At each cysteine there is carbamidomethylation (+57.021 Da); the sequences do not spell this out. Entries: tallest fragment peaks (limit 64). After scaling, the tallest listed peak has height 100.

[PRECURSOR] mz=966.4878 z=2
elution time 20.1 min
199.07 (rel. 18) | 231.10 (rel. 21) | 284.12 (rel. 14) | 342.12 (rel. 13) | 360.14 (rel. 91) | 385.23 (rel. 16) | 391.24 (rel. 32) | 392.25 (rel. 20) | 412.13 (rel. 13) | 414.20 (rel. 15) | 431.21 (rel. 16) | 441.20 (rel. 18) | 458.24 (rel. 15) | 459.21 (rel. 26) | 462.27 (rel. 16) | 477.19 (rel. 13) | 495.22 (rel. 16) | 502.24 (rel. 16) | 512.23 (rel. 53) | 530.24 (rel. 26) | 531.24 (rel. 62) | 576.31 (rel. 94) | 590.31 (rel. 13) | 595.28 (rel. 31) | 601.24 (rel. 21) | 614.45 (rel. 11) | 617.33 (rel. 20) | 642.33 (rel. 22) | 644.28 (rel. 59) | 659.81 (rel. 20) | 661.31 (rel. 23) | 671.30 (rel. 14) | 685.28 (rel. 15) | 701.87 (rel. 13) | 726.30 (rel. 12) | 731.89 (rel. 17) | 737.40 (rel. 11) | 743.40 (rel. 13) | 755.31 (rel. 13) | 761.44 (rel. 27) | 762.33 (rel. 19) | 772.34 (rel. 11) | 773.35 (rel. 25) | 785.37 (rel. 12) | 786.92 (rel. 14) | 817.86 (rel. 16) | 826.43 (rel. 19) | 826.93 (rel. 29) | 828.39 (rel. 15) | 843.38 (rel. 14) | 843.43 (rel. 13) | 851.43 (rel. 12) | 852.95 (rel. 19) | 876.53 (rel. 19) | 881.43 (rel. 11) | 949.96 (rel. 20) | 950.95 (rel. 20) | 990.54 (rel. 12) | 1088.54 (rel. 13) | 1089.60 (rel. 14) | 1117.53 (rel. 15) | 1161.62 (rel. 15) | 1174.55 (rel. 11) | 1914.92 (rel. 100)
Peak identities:
m/z 231.10: b2+
m/z 342.12: b3-H2O+
m/z 360.14: b3+
m/z 391.24: y3+
m/z 414.20: internal-EVAN
m/z 431.21: a4+
m/z 441.20: b4-H2O+
m/z 459.21: b4+
m/z 462.27: y4+
m/z 502.24: a5+
m/z 512.23: b5-H2O+
m/z 530.24: b5+
m/z 576.31: y5+
m/z 644.28: b6+
m/z 701.87: y13++
m/z 737.40: y14++
m/z 743.40: y7-NH3+
m/z 755.31: b7-NH3+
m/z 772.34: b7+
m/z 786.92: y15++
m/z 843.38: b8+
m/z 851.43: y16++
m/z 1089.60: y10+
Hits:
  TEEVANQAESIAINAMIK	99%
PTMs: none | Chemical formula: C81H138N22O30S | Theoretical neutral mass: 1930.9670 Da | Share of listed intensity explained: 42% | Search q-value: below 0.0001 | Species: Saccharomyces cerevisiae

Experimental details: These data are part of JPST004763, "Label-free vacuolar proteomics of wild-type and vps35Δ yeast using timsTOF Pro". organism=Saccharomyces cerevisiae. The proteins had been digested by trypsin. Instrument | timsTOF Pro.